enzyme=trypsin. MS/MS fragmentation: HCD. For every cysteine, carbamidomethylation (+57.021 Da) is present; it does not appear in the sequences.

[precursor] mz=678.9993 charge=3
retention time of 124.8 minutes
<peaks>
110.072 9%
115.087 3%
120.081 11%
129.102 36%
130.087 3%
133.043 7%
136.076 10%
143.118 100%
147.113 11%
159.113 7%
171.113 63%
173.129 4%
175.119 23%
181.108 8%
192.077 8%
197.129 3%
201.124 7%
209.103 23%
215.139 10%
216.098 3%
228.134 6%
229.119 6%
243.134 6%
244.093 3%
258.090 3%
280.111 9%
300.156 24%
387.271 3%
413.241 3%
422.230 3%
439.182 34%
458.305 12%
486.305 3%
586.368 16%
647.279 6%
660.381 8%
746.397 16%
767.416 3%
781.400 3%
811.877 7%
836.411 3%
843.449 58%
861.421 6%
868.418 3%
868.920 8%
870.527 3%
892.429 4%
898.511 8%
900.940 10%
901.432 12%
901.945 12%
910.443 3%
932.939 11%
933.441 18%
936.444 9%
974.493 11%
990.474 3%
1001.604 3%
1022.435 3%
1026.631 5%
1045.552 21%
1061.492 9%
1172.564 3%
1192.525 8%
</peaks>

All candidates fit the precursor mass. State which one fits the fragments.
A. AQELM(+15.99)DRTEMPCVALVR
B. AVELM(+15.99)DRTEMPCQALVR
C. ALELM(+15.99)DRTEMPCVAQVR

It's B: AVELM(+15.99)DRTEMPCQALVR.

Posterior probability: 0.99
Assigned peaks: 175.119 -> y1 | 387.271 -> y3 | 458.305 -> y4 | 586.368 -> y5 | 746.397 -> y6 | 843.449 -> y7 | 422.230 -> y7++ | 974.493 -> y8 | 811.877 -> y13++ | 868.418 -> y14++ | 932.939 -> y15++ | 171.113 -> b2 | 300.156 -> b3 | 413.241 -> b4 | 1061.492 -> b9 | 1192.525 -> b10 | 900.940 -> y15-CH4SO++ | 143.118 -> a2 | 201.124 -> int. VE-CO | 215.139 -> int. EL-CO | 229.119 -> int. VE | 243.134 -> int. EL | 258.090 -> int. PC | 133.043 -> immonium C(cam) | 933.441 -> y15++ iso1